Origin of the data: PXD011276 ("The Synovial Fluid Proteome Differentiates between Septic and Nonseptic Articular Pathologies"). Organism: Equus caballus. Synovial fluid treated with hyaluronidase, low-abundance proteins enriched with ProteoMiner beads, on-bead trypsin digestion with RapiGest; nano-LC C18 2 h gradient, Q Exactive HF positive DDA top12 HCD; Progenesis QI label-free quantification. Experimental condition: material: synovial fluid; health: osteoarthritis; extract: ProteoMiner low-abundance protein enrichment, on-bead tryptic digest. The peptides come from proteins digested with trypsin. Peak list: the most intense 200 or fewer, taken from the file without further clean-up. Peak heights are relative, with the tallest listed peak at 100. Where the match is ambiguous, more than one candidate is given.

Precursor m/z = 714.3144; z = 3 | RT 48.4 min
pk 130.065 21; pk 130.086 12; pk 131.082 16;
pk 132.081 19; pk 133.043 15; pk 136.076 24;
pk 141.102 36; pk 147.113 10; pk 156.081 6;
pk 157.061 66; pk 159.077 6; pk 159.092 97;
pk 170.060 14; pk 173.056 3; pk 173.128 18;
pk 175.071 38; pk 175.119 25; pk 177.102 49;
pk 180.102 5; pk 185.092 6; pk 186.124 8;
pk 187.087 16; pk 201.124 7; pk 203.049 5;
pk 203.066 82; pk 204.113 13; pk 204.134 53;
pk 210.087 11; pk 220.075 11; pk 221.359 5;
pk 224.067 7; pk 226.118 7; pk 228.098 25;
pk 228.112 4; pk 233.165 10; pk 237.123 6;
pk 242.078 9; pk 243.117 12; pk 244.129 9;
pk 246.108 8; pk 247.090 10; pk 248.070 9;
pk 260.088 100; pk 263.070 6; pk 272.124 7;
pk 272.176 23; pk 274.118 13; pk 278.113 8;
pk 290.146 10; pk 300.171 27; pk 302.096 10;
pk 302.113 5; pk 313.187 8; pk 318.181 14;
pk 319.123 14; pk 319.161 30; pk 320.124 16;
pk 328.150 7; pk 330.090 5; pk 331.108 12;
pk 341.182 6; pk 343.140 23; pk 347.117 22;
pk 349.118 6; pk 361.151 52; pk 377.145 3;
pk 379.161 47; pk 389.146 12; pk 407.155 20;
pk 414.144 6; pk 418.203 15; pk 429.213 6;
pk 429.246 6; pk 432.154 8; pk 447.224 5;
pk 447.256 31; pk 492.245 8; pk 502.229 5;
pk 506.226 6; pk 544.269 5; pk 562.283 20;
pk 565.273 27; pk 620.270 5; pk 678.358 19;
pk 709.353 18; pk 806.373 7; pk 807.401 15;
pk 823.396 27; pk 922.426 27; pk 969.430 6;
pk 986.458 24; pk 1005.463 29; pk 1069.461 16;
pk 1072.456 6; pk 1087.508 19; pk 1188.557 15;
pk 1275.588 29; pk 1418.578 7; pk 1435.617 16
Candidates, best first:
1. SDGFLWC(cam)STTYNFDKDGK [0.99]
Molecular formula: C95H133N23O32S
Calculated mass: 2139.9208 Da
Mass error: +0.3 ppm
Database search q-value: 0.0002
Precursor neutral mass: 2139.921 Da
Peak identities: y1-NH3 (130.086) | imm(C(cam)) (133.043) | imm(Y) (136.076) | y1 (147.113) | imm(W) (159.092) | internal DG (173.056) | a2 (175.071) | y2-H2O (186.124) | b2 (203.066) | y2 (204.134) | internal C(cam)S-CO (220.075) | b3-H2O (242.078) | internal DK (244.129) | internal C(cam)S (248.070) | b3 (260.088) | internal LW-CO (272.176) | internal YN (278.113) | internal LW (300.171) | internal GFL (318.181) | internal WC(cam)-CO (319.123) | y3 (319.161) | internal DGF (320.124) | internal C(cam)ST-H2O (331.108) | internal WC(cam) (347.117) | internal C(cam)ST (349.118) | internal NFD (377.145) | a4 (379.161) | b4-H2O (389.146) | b4 (407.155) | y4-H2O (429.246) | y4 (447.256) | b5-H2O (502.229) | y5-H2O (544.269) | y5 (562.283) | y6 (709.353) | y7-NH3 (806.373) | y7 (823.396) | y8-NH3 (969.430) | y8 (986.458) | y9 (1087.508) | y10 (1188.557) | y11 (1275.588) | y12-NH3 (1418.578) | y12 (1435.617)
Apparently also in the isolation window: ASSIM(ox)DELFQDR, 2+, precursor 714.33. Ions: b2 (159.077) | y1 (175.119) | b3 (246.108) | y2 (290.146) | y3 (418.203) | b5 (506.226) | y4 (565.273) | y5 (678.358) | y6 (807.401) | y7 (922.426) | y8 (1069.461)